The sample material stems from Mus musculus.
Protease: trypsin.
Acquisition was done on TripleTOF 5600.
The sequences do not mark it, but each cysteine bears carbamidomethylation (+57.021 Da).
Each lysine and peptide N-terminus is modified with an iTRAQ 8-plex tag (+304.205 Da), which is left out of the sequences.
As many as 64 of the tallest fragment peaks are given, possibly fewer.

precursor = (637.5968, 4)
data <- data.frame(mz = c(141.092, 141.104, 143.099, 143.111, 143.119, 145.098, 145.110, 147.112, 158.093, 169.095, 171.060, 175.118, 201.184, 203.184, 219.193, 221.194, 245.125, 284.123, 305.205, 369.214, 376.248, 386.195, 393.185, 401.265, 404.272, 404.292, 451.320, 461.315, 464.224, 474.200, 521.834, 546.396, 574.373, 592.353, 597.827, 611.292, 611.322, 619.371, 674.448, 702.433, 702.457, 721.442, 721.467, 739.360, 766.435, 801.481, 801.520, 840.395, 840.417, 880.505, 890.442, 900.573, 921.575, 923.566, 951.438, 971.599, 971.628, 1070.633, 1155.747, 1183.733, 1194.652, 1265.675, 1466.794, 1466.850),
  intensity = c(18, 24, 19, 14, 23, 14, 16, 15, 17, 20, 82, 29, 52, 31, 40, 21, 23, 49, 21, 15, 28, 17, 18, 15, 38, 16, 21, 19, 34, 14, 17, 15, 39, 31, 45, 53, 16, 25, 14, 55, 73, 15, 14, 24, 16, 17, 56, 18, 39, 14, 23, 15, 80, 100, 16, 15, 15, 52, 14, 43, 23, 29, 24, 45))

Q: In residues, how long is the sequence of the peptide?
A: Residues: 17.

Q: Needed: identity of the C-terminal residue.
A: That is arginine (R).

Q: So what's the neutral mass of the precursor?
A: Result 2546.358 Da; calc: (m/z − 1.00728) × 4.

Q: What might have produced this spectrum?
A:
  AKDFLPADIQTQFAMSR, probability 99%

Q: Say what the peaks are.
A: 175.118 is y1 | 393.185 is y3 | 464.224 is y4 | 611.292 is y5 | 739.360 is y6 | 840.395 is y7 | 376.248 is b1 | 923.566 is b3 | 1070.633 is b4 | 1183.733 is b5 | 592.353 is b5(2+) | 1466.850 is b8 | 158.093 is y1-NH3 | 245.125 is y2-NH3 | 951.438 is y8-NH3 | 284.123 is internal PAD

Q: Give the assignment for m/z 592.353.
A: Ion b5(2+) is the peak at m/z 592.353: the first 5 residues (AKDFL), charge 2+.